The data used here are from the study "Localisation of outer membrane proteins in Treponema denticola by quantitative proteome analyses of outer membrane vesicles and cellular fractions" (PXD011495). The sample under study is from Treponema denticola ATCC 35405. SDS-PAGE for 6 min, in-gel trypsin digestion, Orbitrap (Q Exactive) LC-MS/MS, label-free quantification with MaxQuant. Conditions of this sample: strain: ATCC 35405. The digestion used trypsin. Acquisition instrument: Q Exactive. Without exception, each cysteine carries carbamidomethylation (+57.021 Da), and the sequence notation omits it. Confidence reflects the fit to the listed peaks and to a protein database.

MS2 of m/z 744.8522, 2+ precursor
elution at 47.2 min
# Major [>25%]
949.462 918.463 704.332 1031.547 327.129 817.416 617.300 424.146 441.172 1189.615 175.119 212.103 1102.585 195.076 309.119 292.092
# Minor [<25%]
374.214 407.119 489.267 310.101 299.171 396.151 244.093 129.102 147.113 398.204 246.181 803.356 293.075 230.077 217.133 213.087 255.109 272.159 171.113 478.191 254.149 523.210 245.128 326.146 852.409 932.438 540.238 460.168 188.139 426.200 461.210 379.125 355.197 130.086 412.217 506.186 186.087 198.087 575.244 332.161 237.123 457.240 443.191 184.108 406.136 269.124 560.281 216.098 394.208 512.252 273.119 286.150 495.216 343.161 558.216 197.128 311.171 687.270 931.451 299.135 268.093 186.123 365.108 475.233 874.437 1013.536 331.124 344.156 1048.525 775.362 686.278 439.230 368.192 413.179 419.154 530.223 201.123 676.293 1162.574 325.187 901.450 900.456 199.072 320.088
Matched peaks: y1 +K at 147.113 | y2 +V at 246.181 | y4 +NE at 489.267 | y7 +FSE at 852.409 | y8 +P at 949.462 | y8 2+ at 475.233 | y9 +V at 1048.525 | y10 +N at 1162.574 | b2 +NP at 212.103 | b3 +D at 327.129 | b4 +N at 441.172 | b5 +V at 540.238 | y1-H2O at 129.102 | y1-NH3 at 130.086 | y8-H2O at 931.451 | y8-NH3 at 932.438 | b2-NH3 at 195.076 | b3-H2O at 309.119 | b3-NH3 at 310.101 | b4-NH3 at 424.146 | b5-NH3 at 523.210 | a2 at 184.108 | a3 at 299.135 | a4 at 413.179 | internal-NVP at 311.171 | internal-SEN at 331.124 | internal-PFS at 332.161 | internal-NEV at 343.161 | internal-PDNV at 426.200 | internal-SENE at 460.168 | internal-FSEN at 478.191 | internal-PFSEN at 575.244
Top candidate: NPDNVPFSENEVK, probability 99%
Modified residues: none
Elemental formula: C64H97N17O24
Theoretical neutral mass: 1487.6892 Da
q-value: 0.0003
Observed mass: 1487.690 Da
Residues the ladder does not order: N1-P2, F7-E9, N10-E11
Looks chimeric with: LGQSALTLSGGEAQR/2 at m/z 744.39, with b2 at 171.113 | y1 at 175.119 | b3 at 299.171 | y3 at 374.214 | b5 at 457.240 | y5 at 560.281 | y6 at 617.300 | y7 at 704.332 | y8 at 817.416 | y9 at 918.463 | y10 at 1031.547 | y11 at 1102.585 | y12 at 1189.615